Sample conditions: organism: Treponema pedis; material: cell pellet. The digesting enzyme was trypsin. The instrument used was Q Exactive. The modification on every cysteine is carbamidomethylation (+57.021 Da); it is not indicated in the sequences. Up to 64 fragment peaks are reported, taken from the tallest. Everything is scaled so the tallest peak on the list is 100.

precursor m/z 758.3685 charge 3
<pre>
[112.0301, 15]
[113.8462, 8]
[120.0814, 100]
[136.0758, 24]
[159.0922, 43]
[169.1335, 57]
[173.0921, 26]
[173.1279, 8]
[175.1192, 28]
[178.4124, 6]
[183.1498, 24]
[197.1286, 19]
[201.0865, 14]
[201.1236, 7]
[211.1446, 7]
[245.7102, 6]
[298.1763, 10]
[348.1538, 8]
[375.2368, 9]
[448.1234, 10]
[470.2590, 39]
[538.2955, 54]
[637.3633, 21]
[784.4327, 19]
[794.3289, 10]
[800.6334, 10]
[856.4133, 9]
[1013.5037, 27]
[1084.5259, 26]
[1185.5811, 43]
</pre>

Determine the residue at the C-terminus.
Arginine [R].

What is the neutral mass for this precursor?
Multiplying (m/z − 1.00728) by 3 gives a neutral mass of 2272.084 Da.

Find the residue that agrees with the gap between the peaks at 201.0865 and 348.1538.
The observed gap, 147.0673, agrees with the residue mass of phenylalanine (F), 147.0684.

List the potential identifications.
EAFWSDGVPVTANDFVYSIR
Confidence in the match: 99%
Alternative assignments: none in contention

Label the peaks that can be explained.
175.1192: y1+
375.2368: y3+
538.2955: y4+
637.3633: y5+
784.4327: y6+
1013.5037: y8+
1084.5259: y9+
1185.5811: y10+
201.0865: b2+
348.1538: b3+
173.0921: a2+
169.1335: int(VP-CO)
173.1279: int(VT-CO)
197.1286: int(VP)
201.1236: int(VT)
298.1763: int(PVT)
120.0814: immonium F
136.0758: immonium Y
159.0922: immonium W